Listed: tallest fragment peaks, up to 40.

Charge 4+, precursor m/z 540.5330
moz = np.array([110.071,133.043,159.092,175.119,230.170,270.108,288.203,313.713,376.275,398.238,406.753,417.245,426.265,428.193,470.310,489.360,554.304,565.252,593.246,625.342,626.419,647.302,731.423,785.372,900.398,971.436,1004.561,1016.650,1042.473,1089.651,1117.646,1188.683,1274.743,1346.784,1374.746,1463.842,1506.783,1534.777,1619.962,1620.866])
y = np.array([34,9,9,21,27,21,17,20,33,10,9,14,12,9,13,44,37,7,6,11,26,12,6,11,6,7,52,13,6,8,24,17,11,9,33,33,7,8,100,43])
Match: (+229.16)-AAC(+57.02)DK(+229.16)LAADC(+57.02)AHELR (0.99)
Molecular formula: C84[13C]8H153N25[15N]2O28S2 | Calculated mass: 2158.1029 Da | Precursor error: +0.0 ppm | Intensity explained: 45% | From protein: Dehydrogenase/reductase SDR family member 1 (DHRS1, Q96LJ7) | Location: 168-182 | Measured neutral mass: 2158.103 Da | Residues whose order the peaks leave open: A1-D4
Assignments:
* 110.071 = imm(H)
* 133.043 = imm(C(cam))
* 175.119 = y1+
* 230.170 = tag ion
* 288.203 = y2+
* 417.245 = y3+
* 554.304 = y4+
* 625.342 = y5+
* 647.302 = b4+
* 785.372 = y6+
* 900.398 = y7+
* 971.436 = y8+
* 1004.561 = b5+
* 1042.473 = y9+
* 1089.651 = a6+
* 1117.646 = b6+
* 1188.683 = b7+
* 1374.746 = b9+
* 1506.783 = a10+
* 1534.777 = b10+

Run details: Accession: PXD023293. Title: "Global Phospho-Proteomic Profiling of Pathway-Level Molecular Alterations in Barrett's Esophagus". Species of origin: Homo sapiens. Experimental condition: material: esophageal biopsy; multiplexed: Barrett's esophagus, paired adjacent normal and non-Barrett's control biopsies. Cleavage enzyme: trypsin. Mass spectrometer: Q Exactive HF-X. Note that fragments of known charge are reported as if singly charged.